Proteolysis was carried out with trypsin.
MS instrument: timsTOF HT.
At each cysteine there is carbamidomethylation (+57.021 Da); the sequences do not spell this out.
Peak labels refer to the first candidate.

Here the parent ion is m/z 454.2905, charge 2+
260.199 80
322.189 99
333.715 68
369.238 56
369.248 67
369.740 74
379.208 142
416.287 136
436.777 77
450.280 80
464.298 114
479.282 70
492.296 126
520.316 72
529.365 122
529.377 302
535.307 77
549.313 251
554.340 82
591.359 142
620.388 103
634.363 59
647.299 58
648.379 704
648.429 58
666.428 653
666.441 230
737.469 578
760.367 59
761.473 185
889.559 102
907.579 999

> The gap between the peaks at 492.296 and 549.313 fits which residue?
The interval measures 57.017 and matches glycine (G), residue mass 57.021.

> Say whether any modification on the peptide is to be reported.
No, nothing to report.

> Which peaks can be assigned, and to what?
y2 = 260.199, int LAH = 322.189, y6++ = 333.715, y7++ = 369.238, b4 = 379.208, y4 = 416.287, a5 = 464.298, b5 = 492.296, y5 = 529.365, b6 = 549.313, a7 = 620.388, b7 = 648.379, y6 = 666.428, y7 = 737.469, b8 = 761.473

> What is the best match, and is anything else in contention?
GLAHIGVLK
Confidence: 99%

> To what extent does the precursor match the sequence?
Using the theoretical m/z of 454.2898, one obtains an error of +1.5 ppm.

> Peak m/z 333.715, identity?
m/z 333.715 is y6++: the last 6 residues (HIGVLK), charge 2+.

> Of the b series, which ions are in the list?
b4, b5, b6, b7 and b8.